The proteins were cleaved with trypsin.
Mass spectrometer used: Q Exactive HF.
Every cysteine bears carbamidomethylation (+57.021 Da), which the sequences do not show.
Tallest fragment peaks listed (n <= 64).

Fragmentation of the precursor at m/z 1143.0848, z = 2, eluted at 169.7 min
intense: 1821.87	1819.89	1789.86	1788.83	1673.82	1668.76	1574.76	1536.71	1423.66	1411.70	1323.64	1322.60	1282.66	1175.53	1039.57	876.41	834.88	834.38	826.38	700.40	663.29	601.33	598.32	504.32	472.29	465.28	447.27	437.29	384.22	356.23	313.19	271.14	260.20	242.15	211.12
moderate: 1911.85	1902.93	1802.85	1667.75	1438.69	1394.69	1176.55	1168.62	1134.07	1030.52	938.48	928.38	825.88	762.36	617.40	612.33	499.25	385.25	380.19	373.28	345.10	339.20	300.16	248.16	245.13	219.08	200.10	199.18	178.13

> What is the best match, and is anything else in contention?
1. IAGAALDVYENEPLEVESPLR (confident)

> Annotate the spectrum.
385.25 y3, 472.29 y4, 601.33 y5, 700.40 y6, 1039.57 y9, 1168.62 y10, 1282.66 y11, 1411.70 y12, 1574.76 y13, 1673.82 y14, 1788.83 y15, 242.15 b3, 313.19 b4, 384.22 b5, 612.33 b7, 1394.69 y12-NH3, 356.23 a5, 1134.07 prec-H2O^2+, 200.10 internal AGA, 271.14 internal AGAA, 300.16 internal ALD
Likely also present: AM(ox)FNDGVLTFPAMNVNDADTK, 2+, precursor 1144.02. Ions: 219.08 b2, 248.16 y2, 663.29 y6, 762.36 y7, 876.41 y8, 1175.53 y11, 1322.60 y12